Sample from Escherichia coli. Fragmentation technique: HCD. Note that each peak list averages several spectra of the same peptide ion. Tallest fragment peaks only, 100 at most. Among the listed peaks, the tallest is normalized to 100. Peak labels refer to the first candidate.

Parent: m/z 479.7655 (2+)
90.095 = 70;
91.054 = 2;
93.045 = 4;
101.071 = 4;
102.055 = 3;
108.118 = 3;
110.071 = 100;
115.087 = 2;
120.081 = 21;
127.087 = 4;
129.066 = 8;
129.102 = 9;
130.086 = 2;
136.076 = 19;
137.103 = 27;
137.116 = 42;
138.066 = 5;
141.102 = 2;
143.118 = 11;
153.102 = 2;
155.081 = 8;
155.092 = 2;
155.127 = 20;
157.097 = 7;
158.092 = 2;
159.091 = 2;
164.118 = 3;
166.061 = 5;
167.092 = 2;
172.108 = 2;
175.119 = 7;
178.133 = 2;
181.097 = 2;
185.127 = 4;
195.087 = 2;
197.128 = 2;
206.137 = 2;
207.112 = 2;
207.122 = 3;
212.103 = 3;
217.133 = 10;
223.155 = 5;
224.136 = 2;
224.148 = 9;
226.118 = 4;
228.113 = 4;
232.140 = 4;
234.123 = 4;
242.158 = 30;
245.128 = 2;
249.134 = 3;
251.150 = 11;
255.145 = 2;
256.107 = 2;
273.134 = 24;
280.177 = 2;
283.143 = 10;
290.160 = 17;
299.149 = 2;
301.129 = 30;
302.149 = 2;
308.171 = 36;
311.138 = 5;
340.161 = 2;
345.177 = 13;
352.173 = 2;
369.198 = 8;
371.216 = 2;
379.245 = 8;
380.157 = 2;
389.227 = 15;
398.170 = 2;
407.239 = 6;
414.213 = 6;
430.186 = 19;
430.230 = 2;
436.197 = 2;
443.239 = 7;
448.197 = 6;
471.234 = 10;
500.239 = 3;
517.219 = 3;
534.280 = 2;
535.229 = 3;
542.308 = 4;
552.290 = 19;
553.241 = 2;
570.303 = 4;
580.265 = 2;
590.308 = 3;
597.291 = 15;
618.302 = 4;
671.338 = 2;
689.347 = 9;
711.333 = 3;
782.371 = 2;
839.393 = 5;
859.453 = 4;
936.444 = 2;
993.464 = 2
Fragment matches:
| m/z | ion |
|---|---|
| 155.127 | y1 |
| 242.158 | y2 |
| 389.227 | y3 |
| 552.290 | y4 |
| 689.347 | y5 |
| 345.177 | y5^2+ |
| 859.453 | y7 |
| 430.230 | y7^2+ |
| 157.097 | b2 |
| 407.239 | b4 |
| 570.303 | b5 |
| 137.116 | y1-18 |
| 224.148 | y2-18 |
| 371.216 | y3-18 |
| 534.280 | y4-18 |
| 671.338 | y5-18 |
| 129.102 | a2 |
| 379.245 | a4 |
| 542.308 | a5 |
| 308.171 | internal GLH |
| 380.157 | internal YFS-18 |
| 398.170 | internal YFS |
| 414.213 | internal LHY |
| 448.197 | internal HYF |
| 471.234 | internal GLHY |
| 535.229 | internal HYFS |
| 110.071 | imm(H) |
| 120.081 | imm(F) |
| 136.076 | imm(Y) |
Possible sequences:
#1 VGLHYFSK[Label:13C(6)15N(2)], 99%
Protein: Outer membrane porin F (ompF, P02931)
Position in protein: 40-47
Order taken from the database: none